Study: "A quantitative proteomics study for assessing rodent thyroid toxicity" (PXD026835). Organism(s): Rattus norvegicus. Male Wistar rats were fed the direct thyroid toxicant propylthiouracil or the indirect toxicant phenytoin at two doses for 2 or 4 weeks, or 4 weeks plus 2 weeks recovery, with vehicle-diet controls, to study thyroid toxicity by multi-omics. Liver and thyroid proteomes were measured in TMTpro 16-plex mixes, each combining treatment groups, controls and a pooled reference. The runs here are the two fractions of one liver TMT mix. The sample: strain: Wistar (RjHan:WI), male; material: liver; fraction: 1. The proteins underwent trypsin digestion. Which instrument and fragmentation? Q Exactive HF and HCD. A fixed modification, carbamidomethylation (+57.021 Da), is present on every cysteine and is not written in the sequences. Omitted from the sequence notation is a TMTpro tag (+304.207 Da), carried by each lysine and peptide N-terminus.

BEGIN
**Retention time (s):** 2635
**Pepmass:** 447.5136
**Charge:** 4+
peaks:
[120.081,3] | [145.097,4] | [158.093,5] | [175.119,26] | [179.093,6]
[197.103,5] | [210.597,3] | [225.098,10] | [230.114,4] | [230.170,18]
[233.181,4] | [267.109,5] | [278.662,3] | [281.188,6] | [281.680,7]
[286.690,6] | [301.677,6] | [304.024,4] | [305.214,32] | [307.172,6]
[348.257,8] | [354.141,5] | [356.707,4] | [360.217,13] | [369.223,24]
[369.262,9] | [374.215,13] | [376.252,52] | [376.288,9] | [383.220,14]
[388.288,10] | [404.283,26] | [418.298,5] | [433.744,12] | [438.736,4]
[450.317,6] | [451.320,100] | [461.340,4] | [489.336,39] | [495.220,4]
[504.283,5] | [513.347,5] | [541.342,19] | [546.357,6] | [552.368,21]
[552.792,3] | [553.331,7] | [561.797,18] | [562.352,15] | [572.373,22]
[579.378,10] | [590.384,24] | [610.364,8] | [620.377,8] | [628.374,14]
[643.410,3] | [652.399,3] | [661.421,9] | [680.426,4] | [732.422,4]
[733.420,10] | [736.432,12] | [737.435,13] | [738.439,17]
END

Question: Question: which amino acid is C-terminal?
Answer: Lysine, K.

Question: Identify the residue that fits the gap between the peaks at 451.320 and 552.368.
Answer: Measured gap 101.048 versus residue mass 101.048: a match to threonine (T).

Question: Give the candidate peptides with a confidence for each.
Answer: VHSHEIDLTK (prob. 99%)

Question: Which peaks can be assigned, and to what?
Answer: [(305.214, "intact tag"), (354.141, "SHE internal"), (374.215, "b4-H2O 2+"), (376.288, "a1"), (383.220, "b4 2+"), (404.283, "b1"), (438.736, "b5-H2O 2+"), (451.320, "y1"), (495.220, "HEID internal"), (504.283, "b6 2+"), (513.347, "a2"), (541.342, "b2"), (552.368, "y2"), (552.792, "b7-H2O 2+"), (561.797, "b7 2+"), (610.364, "b3-H2O"), (628.374, "b3")]

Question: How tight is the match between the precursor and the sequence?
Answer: The m/z should be 447.5131 in theory, so the error is +1.0 ppm.

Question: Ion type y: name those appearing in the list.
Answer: y1 and y2.

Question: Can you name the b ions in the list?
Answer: b1, b2, b3, b4, b6 and b7.

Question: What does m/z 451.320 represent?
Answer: The signal at m/z 451.320 is annotated y1: the last residue (K), charge 1+.